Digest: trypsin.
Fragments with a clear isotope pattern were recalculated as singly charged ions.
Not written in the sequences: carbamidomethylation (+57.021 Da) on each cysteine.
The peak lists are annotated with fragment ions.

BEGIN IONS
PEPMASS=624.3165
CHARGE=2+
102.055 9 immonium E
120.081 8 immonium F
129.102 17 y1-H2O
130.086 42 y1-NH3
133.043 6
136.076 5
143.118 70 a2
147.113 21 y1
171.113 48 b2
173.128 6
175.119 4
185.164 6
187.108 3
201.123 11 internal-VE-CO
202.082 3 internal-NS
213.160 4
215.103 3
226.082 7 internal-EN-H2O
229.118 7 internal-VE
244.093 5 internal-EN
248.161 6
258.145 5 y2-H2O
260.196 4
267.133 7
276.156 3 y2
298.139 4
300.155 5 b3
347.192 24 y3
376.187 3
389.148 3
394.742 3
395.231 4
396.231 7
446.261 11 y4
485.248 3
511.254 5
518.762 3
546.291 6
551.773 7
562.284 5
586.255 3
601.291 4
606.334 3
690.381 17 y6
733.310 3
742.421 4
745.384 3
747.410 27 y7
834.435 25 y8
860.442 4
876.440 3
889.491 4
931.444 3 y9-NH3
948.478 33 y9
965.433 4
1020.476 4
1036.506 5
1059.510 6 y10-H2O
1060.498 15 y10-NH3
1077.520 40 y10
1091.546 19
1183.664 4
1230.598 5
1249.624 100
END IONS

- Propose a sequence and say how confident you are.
  AVENSGPFVAEK (prob. 0.99)

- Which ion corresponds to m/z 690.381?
  The peak at m/z 690.381 belongs to y6, i.e. the last 6 residues (PFVAEK), charge 1+.